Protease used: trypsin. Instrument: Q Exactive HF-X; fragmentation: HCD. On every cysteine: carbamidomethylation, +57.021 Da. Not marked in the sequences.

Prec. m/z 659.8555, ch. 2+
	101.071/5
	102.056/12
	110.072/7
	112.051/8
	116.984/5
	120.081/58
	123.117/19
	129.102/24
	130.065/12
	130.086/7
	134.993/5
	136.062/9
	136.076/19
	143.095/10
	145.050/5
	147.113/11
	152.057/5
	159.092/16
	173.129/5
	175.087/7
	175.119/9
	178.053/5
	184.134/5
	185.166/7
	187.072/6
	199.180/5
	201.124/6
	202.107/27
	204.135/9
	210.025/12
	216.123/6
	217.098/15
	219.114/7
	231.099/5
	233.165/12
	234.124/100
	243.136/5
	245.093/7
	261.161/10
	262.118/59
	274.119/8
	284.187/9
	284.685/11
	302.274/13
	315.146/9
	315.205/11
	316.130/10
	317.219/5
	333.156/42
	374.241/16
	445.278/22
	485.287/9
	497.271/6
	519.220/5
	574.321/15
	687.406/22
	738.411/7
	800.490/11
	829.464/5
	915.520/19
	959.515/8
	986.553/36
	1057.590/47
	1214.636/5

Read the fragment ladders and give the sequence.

For precursor m/z 659.8555 and charge 2+: neutral mass 1317.696 Da.

Start at 19.018 (water plus a proton) and follow the y series from the C-terminus:
y1 147.113: +128.095 = K
y2 204.135: +57.022 = G
y3 317.219: +113.084 = L/I
y4 374.241: +57.022 = G
y5 445.278: +71.037 = A
y6 574.321: +129.043 = E
y7 687.406: +113.085 = L/I
y8 800.490: +113.084 = L/I
y9 915.520: +115.030 = D
y10 986.553: +71.033 = A
y11 1057.590: +71.037 = A
Difference between MH+ and the last y ion: 261.11 = perhaps F + N (order unknown)

Series: b; read from: N-terminus; start: a proton (1.007):
b2 262.118: +261.111 = perhaps F + N (order unknown)
b3 333.156: +71.038 = A
b? 519.220: +186.064 = perhaps W, or A + D, or E + G (order unknown)

The steps fix <gap 261.111>AADLLEAGLGK, where a mass stands for residues that they leave open. Leu and Ile weigh the same, so both are written L.

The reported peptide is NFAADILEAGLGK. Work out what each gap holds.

- NF: calculated 261.111, observed 261.111
Peptide mass: 1317.693 Da (calculated).

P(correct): 99%
Interpreted peaks:
  234.124 a2
  262.118 b2
  120.081 imm F
  1057.590 y11
  333.156 b3
  986.553 y10
  129.102 y1-H2O
  687.406 y7
  445.278 y5
  915.520 y9
  374.241 y4
  574.321 y6
  102.056 imm E
  147.113 y1
  800.490 y8
  316.130 b3-NH3
  204.135 y2
  315.146 b3-H2O
  245.093 b2-NH3
  130.086 y1-NH3
  219.114 FA internal
  187.072 AD internal
  317.219 y3
  519.220 b5
  243.136 LE internal